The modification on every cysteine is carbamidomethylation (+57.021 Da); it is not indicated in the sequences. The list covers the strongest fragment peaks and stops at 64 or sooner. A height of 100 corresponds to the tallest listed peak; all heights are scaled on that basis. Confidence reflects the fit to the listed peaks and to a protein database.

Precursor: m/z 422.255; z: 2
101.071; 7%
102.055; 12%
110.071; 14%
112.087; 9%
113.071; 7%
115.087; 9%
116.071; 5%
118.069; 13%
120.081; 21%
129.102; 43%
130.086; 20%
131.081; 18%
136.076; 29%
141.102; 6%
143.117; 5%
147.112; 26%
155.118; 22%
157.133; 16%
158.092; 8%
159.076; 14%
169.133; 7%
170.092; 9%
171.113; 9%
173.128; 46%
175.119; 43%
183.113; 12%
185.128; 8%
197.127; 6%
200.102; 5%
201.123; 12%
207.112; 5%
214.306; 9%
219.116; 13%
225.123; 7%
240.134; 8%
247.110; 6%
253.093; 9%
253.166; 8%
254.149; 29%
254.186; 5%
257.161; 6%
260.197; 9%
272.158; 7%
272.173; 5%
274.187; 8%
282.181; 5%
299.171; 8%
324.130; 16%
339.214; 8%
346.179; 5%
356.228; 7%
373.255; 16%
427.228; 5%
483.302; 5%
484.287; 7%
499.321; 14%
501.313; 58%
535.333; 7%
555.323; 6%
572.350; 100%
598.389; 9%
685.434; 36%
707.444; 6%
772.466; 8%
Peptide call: ASLAQVVR
Estimated confidence: very strong
PTMs: none
Calculated mass: 842.4974 Da
Bond coverage: 7 of 7
From protein: Centrosomal protein of 131 kDa (Cep131, Q62036)
Taxon: Mus musculus
Residues the ladder does not order: none
Fragment ions: [(101.07, "Q immonium"), (112.09, "R-NH3 immonium"), (131.08, "a2"), (157.13, "internal LA-CO"), (158.09, "y1-NH3"), (159.08, "b2"), (173.13, "internal SL-CO"), (175.12, "y1"), (183.11, "internal SL-H2O"), (185.13, "internal LA"), (200.10, "internal AQ"), (201.12, "internal SL"), (254.15, "b3-H2O"), (257.16, "y2-NH3"), (272.16, "b3"), (274.19, "y2"), (299.17, "internal AQV"), (356.23, "y3-NH3"), (373.26, "y3"), (483.30, "y4-H2O"), (484.29, "y4-NH3"), (501.31, "y4"), (555.32, "y5-NH3"), (572.35, "y5"), (685.43, "y6"), (772.47, "y7")]

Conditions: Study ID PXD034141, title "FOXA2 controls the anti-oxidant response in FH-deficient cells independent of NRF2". Organism: Mus musculus. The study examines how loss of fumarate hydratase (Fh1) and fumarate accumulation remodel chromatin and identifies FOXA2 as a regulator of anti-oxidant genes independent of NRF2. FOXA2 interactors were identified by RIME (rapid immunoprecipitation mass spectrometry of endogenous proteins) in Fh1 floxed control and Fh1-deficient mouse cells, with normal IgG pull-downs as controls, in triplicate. Sample conditions: strain: Fh1-/- clone 1 cell line; material: cells; genotype: Fh1 knockout; time: 48 hours culture; extract: RIME immunoprecipitation, on-bead tryptic digest. The digest was prepared with trypsin. Note that the data were acquired on Q Exactive HF with HCD fragmentation.